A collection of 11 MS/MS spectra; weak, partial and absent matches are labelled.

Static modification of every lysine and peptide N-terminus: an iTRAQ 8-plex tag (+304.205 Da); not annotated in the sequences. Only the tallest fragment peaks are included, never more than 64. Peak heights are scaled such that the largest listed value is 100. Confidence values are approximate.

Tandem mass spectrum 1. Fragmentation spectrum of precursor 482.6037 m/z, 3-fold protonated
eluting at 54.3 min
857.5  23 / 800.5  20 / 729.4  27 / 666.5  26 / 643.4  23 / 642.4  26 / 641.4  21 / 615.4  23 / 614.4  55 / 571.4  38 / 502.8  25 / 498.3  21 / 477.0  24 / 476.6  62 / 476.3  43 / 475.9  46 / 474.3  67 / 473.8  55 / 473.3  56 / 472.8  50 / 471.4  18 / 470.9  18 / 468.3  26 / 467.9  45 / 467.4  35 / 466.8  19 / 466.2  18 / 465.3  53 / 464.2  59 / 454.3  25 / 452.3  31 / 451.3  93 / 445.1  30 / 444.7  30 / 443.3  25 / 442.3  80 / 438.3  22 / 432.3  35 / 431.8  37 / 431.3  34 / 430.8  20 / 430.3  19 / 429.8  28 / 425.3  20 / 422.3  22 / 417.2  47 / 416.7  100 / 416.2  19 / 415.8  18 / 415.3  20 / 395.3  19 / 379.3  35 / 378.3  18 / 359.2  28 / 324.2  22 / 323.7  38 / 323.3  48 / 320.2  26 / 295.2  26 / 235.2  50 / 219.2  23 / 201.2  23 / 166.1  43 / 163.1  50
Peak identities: y1 +K = 451.3, y2 +Y = 614.4, y3 +D = 729.4, y4 +A = 800.5, y5 +G = 857.5, y6++ +F = 502.8, b1 +H = 442.3, b2++ +F = 295.2, b3++ +G = 323.7, b4++ +A = 359.2, b5++ +D = 416.7, b6++ +Y = 498.3, prec-H2O+++ = 476.6, b1 M+1 = 443.3, y1 M+1 = 452.3, y2 M+1 = 615.4
Rank 1: HFGADYK
Estimated probability: 95%
PTMs: only the fixed ones | Molecular formula: C53[13C]14H100N16[15N]2O17 | Share of listed intensity explained: 30%

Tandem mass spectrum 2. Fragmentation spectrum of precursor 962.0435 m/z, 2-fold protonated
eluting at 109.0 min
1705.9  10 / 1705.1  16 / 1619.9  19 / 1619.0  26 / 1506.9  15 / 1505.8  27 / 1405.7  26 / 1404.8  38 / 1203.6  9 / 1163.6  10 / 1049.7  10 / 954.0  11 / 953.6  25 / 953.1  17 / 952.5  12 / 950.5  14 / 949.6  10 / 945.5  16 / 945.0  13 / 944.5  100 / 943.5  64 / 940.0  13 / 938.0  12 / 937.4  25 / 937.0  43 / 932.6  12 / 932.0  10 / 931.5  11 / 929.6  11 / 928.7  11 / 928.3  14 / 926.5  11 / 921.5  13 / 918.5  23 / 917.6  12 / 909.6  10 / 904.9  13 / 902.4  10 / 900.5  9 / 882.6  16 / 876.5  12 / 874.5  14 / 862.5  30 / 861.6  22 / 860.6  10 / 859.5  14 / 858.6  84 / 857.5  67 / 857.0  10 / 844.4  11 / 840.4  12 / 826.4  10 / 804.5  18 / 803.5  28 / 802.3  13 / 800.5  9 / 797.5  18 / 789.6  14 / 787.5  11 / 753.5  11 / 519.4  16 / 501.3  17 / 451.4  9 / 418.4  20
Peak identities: y1 +K = 451.4, y6 = 1049.7, y9 +PEE = 1404.8, y10 +T = 1505.8, y10++ = 753.5, b1 +L = 418.4, b2 +T = 519.4, b5 +PEE = 874.5, b2-H2O = 501.3, prec-H2O++ = 953.1, y9 M+1 = 1405.7, y10 M+1 = 1506.9
Rank 1: LTPEEEEILNK
Estimated probability: 35%

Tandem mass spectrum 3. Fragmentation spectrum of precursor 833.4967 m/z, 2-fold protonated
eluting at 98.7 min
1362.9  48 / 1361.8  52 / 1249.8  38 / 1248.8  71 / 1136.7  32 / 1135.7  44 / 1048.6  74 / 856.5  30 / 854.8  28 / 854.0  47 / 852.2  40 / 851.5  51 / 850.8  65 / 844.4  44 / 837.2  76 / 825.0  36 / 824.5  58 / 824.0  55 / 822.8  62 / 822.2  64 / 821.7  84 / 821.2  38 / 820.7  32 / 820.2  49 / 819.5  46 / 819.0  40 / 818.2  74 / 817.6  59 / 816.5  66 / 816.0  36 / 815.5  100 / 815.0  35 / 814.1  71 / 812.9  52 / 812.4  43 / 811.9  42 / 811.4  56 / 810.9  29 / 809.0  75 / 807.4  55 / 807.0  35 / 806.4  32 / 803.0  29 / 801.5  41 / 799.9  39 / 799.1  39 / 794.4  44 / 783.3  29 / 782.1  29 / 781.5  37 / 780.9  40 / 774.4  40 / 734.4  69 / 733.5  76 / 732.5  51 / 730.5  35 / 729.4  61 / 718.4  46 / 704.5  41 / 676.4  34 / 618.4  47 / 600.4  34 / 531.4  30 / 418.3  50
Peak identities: y6 = 1048.6, y7 +S = 1135.7, y8 +L = 1248.8, b1 +I = 418.3, b2 +L = 531.4, b3 +S = 618.4, b3-H2O = 600.4, prec-H2O++ = 824.5, y7 M+1 = 1136.7, y8 M+1 = 1249.8
Rank 1: ILSPEEIEK
Estimated probability: 35%

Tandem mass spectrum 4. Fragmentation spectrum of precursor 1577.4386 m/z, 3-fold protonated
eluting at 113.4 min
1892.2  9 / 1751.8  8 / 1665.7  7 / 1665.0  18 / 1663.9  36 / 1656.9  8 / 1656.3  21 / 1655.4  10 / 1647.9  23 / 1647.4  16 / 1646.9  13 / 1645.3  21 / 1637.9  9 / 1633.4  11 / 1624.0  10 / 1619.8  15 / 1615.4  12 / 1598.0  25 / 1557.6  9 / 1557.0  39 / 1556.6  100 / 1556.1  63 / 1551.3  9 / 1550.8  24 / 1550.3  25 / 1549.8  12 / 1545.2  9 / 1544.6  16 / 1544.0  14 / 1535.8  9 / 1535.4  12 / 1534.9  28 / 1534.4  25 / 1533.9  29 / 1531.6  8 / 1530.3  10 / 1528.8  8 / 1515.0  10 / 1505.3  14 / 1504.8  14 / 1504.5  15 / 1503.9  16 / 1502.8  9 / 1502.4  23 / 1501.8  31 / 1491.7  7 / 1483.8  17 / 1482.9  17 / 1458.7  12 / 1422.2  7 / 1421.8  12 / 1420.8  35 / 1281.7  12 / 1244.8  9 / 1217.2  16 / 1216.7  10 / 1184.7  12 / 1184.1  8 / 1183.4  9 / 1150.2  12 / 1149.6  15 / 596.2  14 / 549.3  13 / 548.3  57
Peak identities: none made
Rank 1: no reliable match

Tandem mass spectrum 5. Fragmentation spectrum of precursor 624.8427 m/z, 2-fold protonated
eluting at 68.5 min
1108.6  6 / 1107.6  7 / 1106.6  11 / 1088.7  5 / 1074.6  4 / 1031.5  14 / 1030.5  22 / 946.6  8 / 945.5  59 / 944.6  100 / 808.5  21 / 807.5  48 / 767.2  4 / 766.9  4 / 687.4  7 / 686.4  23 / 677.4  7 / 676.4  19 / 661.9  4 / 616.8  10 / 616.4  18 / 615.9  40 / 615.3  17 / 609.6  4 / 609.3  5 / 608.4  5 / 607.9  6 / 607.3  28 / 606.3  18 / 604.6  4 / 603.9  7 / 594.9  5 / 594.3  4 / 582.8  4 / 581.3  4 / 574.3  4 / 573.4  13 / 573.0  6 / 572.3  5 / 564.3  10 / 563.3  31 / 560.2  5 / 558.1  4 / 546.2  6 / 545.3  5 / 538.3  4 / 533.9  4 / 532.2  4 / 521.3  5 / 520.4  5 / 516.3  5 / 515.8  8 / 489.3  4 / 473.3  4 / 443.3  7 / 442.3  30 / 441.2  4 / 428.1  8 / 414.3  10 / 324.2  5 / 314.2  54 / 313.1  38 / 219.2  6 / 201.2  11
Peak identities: y5 = 563.3, y6 +L = 676.4, y7 +M = 807.5, b1 +H = 442.3, b2 +M = 573.4, b3 +L = 686.4, b7 = 1074.6, y5-NH3 = 546.2, a1 = 414.3, prec-H2O++ = 615.9, b1 M+1 = 443.3, y5 M+1 = 564.3, b2 M+1 = 574.3, y6 M+1 = 677.4, b3 M+1 = 687.4, y7 M+1 = 808.5
Rank 1: HMLPSGFR
Estimated probability: 60%

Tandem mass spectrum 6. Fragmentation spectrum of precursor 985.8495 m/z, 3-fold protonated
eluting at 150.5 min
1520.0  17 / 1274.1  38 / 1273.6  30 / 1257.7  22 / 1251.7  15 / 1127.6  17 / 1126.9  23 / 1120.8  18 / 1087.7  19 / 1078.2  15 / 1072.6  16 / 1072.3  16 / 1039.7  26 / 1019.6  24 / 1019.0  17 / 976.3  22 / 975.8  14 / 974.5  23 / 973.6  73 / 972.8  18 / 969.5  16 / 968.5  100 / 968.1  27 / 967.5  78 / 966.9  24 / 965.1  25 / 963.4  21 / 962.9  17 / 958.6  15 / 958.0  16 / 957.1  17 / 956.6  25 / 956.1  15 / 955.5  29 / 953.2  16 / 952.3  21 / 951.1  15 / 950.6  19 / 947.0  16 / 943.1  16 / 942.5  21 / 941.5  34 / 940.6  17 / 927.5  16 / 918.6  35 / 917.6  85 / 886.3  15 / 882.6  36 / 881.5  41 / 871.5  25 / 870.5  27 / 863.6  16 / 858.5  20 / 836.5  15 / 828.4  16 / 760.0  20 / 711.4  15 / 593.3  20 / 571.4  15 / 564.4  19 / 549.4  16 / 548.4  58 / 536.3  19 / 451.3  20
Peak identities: none made
Rank 1: no confident match

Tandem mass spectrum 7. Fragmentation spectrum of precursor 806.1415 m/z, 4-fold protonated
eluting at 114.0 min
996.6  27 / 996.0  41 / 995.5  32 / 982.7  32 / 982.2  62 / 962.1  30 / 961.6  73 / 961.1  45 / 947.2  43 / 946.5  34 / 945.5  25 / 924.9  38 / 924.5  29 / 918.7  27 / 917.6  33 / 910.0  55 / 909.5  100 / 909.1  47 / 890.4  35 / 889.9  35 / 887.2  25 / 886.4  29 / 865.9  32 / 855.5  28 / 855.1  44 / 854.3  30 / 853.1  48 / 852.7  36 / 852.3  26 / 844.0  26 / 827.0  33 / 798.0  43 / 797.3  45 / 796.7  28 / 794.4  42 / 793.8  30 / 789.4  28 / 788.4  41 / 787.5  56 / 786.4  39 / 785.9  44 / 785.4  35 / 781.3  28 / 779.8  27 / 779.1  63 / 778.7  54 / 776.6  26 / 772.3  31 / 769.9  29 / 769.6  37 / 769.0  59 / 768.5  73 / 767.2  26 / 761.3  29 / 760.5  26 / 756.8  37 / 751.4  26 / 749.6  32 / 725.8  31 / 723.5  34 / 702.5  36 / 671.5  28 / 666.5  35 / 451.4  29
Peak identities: none made
Rank 1: unknown

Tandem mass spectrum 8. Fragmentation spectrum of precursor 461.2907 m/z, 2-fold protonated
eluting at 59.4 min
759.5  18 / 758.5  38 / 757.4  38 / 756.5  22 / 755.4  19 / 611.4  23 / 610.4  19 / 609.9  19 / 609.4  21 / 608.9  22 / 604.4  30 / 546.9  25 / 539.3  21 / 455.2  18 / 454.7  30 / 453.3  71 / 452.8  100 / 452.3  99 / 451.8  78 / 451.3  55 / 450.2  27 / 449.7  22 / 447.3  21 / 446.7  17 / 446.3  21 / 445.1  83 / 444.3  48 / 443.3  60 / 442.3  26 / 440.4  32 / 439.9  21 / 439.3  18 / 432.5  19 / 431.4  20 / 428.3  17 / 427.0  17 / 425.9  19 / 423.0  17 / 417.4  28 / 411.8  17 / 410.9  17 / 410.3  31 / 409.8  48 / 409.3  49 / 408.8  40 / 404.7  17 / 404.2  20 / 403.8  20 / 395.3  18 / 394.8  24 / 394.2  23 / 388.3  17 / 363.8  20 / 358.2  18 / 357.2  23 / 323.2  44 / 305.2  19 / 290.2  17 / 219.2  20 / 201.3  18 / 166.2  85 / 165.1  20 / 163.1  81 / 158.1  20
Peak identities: none made
Rank 1: none found

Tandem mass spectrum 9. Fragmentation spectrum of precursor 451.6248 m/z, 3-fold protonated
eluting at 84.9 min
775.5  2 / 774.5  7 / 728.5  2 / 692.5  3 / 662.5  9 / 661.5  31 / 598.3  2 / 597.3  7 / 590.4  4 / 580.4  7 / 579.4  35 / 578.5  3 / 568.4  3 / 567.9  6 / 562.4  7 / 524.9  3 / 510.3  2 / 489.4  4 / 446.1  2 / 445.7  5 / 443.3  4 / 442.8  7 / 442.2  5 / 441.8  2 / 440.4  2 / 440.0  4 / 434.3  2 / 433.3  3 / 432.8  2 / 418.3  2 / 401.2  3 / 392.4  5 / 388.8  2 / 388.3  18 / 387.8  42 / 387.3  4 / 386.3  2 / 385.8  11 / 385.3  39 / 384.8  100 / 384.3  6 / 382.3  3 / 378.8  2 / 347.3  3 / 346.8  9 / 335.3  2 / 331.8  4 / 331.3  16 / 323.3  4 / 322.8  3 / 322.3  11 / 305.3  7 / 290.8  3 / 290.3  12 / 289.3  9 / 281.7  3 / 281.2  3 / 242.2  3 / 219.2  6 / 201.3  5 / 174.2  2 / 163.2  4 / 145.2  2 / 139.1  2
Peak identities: y2 +QK = 579.4, y2++ = 290.3, y3 +L = 692.5, y3++ = 346.8, b1 +L = 418.3, b2 +A = 489.4, b3 +T = 590.4, b4 +A = 661.5, b4++ = 331.3, b5 +L = 774.5, b5++ = 387.8, b4-H2O++ = 322.3, y2 M+1 = 580.4, b4 M+1 = 662.5, b5 M+1 = 775.5
Rank 1: LATALQK
Estimated probability: 75%

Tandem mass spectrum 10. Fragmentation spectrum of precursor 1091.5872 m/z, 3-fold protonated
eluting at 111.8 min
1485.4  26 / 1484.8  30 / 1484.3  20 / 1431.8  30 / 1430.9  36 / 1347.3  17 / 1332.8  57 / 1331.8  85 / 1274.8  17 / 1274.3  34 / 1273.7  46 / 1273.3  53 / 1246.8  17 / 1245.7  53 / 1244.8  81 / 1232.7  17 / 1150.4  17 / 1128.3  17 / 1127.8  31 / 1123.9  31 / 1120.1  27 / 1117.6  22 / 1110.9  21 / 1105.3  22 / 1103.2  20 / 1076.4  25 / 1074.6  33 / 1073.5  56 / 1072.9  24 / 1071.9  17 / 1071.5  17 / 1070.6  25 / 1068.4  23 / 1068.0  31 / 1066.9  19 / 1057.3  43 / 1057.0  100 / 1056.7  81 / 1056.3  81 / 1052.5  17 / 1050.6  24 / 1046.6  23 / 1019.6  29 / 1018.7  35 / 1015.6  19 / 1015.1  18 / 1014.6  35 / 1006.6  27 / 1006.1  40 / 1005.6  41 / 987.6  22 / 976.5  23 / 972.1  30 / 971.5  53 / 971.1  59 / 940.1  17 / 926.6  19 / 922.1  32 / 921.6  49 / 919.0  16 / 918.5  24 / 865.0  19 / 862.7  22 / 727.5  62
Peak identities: none made
Rank 1: unassigned

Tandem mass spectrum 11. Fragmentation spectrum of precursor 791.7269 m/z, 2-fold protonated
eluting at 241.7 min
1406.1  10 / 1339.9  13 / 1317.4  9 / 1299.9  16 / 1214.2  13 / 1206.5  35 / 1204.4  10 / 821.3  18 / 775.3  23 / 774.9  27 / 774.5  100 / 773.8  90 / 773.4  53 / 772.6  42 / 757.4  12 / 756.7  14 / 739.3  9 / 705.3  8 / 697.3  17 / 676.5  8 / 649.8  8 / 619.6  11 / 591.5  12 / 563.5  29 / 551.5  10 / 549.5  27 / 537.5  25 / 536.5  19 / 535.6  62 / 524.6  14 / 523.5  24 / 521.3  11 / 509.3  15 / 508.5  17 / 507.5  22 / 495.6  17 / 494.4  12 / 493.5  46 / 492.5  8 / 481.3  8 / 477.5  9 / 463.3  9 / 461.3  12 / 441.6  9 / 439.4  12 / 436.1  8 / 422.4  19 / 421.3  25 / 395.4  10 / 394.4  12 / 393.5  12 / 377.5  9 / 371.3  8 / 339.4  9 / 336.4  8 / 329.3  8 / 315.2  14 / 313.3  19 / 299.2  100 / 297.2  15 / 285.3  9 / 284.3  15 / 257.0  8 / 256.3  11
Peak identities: none made
Rank 1: unidentified

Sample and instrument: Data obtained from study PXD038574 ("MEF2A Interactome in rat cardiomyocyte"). Material from Rattus norvegicus was analysed. The sample: strain: Sprague Dawley; material: primary neonatal cardiomyocytes; treatment: anti-Flag immunoprecipitation; medium: DMEM/F12 with 10% fetal bovine serum; mixed conditions: 3 Flag-MEF2A transfected and 3 non-transfected control IPs. Protease used: trypsin. For these measurements the instrument was Orbitrap Fusion and fragmentation was done by CID. Expect fragment mass errors of up to 0.5 m/z.